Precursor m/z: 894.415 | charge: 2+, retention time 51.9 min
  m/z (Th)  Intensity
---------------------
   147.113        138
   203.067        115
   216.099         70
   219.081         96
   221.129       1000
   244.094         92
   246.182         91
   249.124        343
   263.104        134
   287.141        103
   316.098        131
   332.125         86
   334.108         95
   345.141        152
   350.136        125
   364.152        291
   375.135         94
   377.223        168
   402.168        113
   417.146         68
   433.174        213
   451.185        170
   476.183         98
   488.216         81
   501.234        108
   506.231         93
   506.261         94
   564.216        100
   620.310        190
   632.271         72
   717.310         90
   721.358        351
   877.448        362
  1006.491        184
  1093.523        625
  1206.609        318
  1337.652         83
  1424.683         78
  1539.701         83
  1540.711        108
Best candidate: TFDSMLSEGVTNEMVK
ID confidence: very high
Mods: none
Monoisotopic mass: 1786.8117 Da
Bonds covered: 13 of 15
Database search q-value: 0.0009
Neutral mass: 1786.815 Da
Assigned peaks: 147.113 is y1 +K, 246.182 is y2 +V, 377.223 is y3 +M, 506.261 is y4 +E, 620.310 is y5 +N, 721.358 is y6 +T, 877.448 is y8 +GV, 1006.491 is y9 +E, 1093.523 is y10 +S, 1206.609 is y11 +L, 1337.652 is y12 +M, 1424.683 is y13 +S, 1539.701 is y14 +D, 249.124 is b2 +TF, 364.152 is b3 +D, 451.185 is b4 +S, 433.174 is b4-18, 564.216 is b5-18, 221.129 is a2, 203.067 is internal DS, 216.099 is internal TN, 219.081 is internal SM, 244.094 is internal NE, 263.104 is internal FD, 316.098 is internal DSM-18, 332.125 is internal FDS-18, 334.108 is internal DSM, 345.141 is internal TNE, 350.136 is internal FDS, 375.135 is internal NEM, 476.183 is internal TNEM, 1540.711 is y14+i

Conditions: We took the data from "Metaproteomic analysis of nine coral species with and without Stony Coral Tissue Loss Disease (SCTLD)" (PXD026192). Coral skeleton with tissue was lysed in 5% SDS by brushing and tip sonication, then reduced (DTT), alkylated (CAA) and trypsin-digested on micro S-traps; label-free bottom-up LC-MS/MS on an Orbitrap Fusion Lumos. Conditions of this sample: organism: Pseudodiploria clivosa; material: coral nubbin (tissue with skeleton). The digesting enzyme was trypsin. Instrument for these spectra: Orbitrap Fusion Lumos.